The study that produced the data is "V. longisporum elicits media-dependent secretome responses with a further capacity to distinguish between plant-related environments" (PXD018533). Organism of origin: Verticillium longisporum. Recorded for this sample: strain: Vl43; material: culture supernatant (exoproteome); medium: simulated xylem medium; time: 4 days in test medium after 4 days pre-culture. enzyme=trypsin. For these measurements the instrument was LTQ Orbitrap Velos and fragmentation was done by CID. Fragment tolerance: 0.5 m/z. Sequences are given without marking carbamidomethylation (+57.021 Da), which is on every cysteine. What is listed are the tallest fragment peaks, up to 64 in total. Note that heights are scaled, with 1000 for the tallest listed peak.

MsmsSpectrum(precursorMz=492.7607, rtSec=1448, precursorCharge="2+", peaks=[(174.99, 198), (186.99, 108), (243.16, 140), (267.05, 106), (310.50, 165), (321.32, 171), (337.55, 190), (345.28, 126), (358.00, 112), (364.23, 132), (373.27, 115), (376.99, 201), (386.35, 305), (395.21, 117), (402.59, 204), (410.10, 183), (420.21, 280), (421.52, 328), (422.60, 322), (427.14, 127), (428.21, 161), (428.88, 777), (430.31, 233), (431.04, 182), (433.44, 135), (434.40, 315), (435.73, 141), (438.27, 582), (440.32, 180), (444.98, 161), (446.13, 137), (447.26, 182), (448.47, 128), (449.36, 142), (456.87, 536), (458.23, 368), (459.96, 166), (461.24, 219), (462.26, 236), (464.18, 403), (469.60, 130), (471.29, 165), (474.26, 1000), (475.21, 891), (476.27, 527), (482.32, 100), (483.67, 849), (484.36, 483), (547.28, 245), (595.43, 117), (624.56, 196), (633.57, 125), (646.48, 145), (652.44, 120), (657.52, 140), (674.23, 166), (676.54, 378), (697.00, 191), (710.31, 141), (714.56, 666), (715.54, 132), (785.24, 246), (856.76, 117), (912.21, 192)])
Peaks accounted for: y3 +YQK = 438.27, y5 +YL = 714.56, y5²⁺ = 358.00, y7²⁺ +AA = 428.88, y8²⁺ +A = 464.18, b5 = 434.40, b6 +L = 547.28, b7 +Y = 710.31, y3-H2O = 420.21, parent-H2O²⁺ = 483.67, y5 iso1 = 715.54
Putative IDs:
  GAAAYLYQK: secure, 99%
Mods: none
Elemental formula: C46H69N11O13
Calculated monoisotopic mass: 983.5076 Da
Error: -0.8 ppm
Cleavages seen: 6 of 8
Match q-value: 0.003
Measured neutral mass: 983.507 Da
Residues the ladder does not order: Q8-K9